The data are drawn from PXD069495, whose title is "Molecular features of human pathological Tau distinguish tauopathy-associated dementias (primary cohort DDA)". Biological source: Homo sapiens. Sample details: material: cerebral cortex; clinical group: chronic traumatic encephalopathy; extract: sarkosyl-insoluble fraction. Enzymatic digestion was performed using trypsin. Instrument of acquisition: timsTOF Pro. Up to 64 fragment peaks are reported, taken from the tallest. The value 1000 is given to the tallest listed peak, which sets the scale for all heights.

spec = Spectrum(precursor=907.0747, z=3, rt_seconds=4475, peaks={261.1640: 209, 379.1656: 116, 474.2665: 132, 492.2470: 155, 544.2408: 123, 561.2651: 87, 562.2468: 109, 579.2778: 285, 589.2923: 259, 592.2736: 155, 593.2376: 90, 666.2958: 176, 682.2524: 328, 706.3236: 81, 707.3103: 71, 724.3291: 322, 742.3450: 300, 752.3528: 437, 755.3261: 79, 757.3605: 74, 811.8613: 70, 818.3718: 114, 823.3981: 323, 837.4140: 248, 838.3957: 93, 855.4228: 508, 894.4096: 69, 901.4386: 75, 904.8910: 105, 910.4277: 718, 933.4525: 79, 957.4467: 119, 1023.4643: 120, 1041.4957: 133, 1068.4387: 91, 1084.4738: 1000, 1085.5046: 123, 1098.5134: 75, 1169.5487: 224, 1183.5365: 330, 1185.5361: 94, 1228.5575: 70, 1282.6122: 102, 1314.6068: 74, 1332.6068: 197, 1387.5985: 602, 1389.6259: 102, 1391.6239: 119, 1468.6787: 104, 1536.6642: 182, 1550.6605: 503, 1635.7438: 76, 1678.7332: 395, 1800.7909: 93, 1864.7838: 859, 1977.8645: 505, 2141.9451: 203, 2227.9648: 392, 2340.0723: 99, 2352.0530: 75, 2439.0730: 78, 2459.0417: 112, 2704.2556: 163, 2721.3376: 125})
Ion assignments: y4 at 474.27, y5 +D at 589.29, y6 +Y at 752.35, y7 +A at 823.40, y8 +S at 910.43, y9 +C(+71.04) at 1084.47, y10 +V at 1183.54, y10 2+ at 592.27, y12 +GM(+15.99) at 1387.60, y13 +Y at 1550.66, y15 +GA at 1678.73, y17 +GE at 1864.78, y18 +I at 1977.86, y20 +SY at 2227.96, b3 +YTN at 379.17, b4 +L at 492.25, b5 +S at 579.28, b6 +Y at 742.35, b7 +I at 855.42, b9 +GE at 1041.50, b10 +G at 1098.51, b11 +A at 1169.55, b12 +Y at 1332.61, b13 +G at 1389.63, b14 +M(+15.99) at 1536.66, b15 +V at 1635.74, b22 at 2459.04, y17-CH4SO at 1800.79, b5-H2O at 561.27, b5-NH3 at 562.25, b6-H2O at 724.33, b7-H2O at 837.41, b7-NH3 at 838.40, b9-H2O at 1023.46, b12-H2O at 1314.61
Leading candidate: YTNLSYIGEGAYGM(+15.99)VC(+71.04)SAYDNVNK [secure, 99%]
Mass error: +3.0 ppm | Intensity explained: 76% | Backbone bonds with an ion: 18 of 23 | Source protein: Mitogen-activated protein kinase 1 (MAPK1, P28482) | Position in protein: 25-48 | Protein's organism: Homo sapiens | Precursor neutral mass: 2718.202 Da